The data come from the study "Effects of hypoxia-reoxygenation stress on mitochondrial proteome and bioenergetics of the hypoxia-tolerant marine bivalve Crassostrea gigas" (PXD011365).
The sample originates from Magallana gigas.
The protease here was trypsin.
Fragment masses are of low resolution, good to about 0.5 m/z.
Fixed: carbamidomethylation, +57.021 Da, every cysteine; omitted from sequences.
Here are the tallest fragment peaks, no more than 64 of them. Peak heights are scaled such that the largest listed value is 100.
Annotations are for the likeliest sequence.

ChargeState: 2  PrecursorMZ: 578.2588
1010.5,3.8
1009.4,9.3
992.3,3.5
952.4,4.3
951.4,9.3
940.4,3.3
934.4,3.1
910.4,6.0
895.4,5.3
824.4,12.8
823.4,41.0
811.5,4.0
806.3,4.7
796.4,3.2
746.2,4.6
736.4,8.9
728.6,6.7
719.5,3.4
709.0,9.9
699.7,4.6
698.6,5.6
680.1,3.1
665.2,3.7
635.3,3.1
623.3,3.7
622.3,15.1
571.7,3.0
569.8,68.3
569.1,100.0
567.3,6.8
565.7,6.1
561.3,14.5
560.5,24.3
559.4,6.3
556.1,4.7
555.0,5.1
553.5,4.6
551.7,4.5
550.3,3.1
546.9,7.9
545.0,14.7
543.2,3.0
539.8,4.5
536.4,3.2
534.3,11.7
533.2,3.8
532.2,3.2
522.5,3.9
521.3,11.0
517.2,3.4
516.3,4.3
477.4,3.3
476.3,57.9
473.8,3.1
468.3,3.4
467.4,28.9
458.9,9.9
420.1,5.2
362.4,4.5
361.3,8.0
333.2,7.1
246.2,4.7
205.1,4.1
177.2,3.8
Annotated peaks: 246.2 y2+ | 361.3 y3+ | 521.3 y4+ | 622.3 y5+ | 736.4 y6+ | 823.4 y7+ | 951.4 y8+ | 476.3 y8++ | 205.1 b2+ | 333.2 b3+ | 420.1 b4+ | 534.3 b5+ | 635.3 b6+ | 910.4 b8+ | 1009.4 b9+ | 806.3 y7-NH3+ | 934.4 y8-NH3+ | 467.4 y8-H2O++ | 516.3 b5-H2O+ | 992.3 b9-NH3+ | 177.2 a2+ | 569.1 p-H2O++ | 522.5 y4+ M+1 | 623.3 y5+ M+1 | 824.4 y7+ M+1 | 952.4 y8+ M+1 | 1010.5 b9+ M+1
Call: GFQSNTCDVK
Confidence: 0.99
Modified residues: only the fixed ones
Chemical formula: C47H74N14O18S
Calculated monoisotopic mass: 1154.5026 Da
Precursor error: +0.4 ppm
Intensity explained: 58%
Bond coverage: 8 of 9
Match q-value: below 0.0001
Organism: Magallana gigas